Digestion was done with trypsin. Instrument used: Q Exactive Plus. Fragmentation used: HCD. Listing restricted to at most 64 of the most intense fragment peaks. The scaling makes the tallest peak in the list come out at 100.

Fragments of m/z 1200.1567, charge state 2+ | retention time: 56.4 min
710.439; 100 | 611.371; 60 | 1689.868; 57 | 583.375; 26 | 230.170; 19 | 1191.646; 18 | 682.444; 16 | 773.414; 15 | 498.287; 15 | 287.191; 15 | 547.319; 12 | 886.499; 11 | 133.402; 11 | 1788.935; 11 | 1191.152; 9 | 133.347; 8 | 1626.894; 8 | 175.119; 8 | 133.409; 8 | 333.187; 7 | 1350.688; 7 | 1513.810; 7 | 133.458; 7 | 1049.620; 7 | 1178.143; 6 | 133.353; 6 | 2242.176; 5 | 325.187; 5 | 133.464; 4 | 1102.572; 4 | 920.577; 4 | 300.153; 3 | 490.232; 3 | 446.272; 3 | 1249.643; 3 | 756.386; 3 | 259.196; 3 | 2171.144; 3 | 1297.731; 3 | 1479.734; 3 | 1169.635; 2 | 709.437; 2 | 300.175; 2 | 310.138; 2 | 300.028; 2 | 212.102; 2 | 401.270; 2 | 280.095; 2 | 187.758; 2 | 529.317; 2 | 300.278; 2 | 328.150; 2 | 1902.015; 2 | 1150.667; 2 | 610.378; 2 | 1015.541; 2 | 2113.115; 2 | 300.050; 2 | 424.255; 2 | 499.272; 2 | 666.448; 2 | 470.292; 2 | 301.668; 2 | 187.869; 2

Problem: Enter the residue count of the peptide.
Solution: A total of 20 residues.

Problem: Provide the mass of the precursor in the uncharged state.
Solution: Take the m/z, subtract 1.00728, multiply what remains by 2, and you get 2398.299 Da.

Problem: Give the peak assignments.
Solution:
y1 +R: 175.119
y3 +GT: 333.187
y4 +I: 446.272
y5 +T: 547.319
y7 +PE: 773.414
y8 +L: 886.499
y9 +E: 1015.541
y10 +S: 1102.572
y11 +F: 1249.643
y12 +T: 1350.688
y13 +E: 1479.734
y15 +PL: 1689.868
y16 +V: 1788.935
y17 +I: 1902.015
y19 +PN: 2113.115
b1 +(+229.16)-G: 287.191
b3 +PN: 498.287
b4 +I: 611.371
b5 +V: 710.439
b7 +PL: 920.577
b8 +E: 1049.620
b9 +T: 1150.667
b10 +F: 1297.731
b12 +SE: 1513.810
b13 +L: 1626.894
y7-NH3: 756.386
a1: 259.196
a3: 470.292
a4: 583.375
a5: 682.444
p-H2O 2+: 1191.152
p-NH3 2+: 1191.646
int(PN): 212.102
int(PET-H2O): 310.138
int(PNI): 325.187
int(PET): 328.150
int(PNIV): 424.255
whole tag: 230.170

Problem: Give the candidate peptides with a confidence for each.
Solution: (+229.16)-GPNIVPLETFSELPETIGTR
Assignment confidence: very high
Alternatives: nothing close

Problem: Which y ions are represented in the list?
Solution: y1, y3, y4, y5, y7, y8, y9, y10, y11, y12, y13, y15, y16, y17 and y19.

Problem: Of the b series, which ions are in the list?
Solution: b1, b3, b4, b5, b7, b8, b9, b10, b12 and b13.

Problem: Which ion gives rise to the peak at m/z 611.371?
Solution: Identity of m/z 611.371: b4 - the first 4 residues (GPNI), charge 1+.

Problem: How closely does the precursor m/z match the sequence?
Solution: A theoretical m/z of 1200.1546 puts the error at +1.7 ppm.